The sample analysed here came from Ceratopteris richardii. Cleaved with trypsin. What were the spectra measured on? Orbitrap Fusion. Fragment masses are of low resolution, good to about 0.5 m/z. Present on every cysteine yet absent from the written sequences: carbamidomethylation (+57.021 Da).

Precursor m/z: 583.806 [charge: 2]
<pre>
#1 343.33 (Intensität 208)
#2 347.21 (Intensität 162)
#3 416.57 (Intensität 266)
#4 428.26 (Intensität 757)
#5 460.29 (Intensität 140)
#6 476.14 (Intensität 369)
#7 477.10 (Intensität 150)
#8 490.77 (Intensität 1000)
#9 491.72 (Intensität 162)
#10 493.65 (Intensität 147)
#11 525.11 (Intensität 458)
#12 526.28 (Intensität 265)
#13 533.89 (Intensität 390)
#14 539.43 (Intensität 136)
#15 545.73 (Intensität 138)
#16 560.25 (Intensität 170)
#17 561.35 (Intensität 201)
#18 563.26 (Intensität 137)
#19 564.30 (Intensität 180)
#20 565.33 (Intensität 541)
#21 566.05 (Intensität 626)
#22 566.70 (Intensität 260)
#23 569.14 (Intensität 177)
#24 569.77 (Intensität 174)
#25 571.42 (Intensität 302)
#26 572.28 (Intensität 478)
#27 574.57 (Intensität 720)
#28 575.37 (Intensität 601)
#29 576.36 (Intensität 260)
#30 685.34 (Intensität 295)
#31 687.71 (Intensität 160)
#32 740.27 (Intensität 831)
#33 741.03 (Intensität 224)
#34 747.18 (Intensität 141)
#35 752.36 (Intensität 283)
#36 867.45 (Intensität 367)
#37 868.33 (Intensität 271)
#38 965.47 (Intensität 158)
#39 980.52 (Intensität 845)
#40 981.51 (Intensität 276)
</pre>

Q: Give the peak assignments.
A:
m/z 347.21: y3
m/z 476.14: y4
m/z 752.36: y6
m/z 867.45: y7
m/z 980.52: y8
m/z 490.77: y8++
m/z 560.25: b5-H2O
m/z 574.57: p-H2O++
m/z 477.10: y4 iso1
m/z 981.51: y8 iso1

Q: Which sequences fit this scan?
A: SVIDYIEATR
Match confidence: very high, 99%

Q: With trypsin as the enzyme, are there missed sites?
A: No missed sites.

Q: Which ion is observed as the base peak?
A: Identity of m/z 490.77: y8++ - the last 8 residues (IDYIEATR), charge 2+.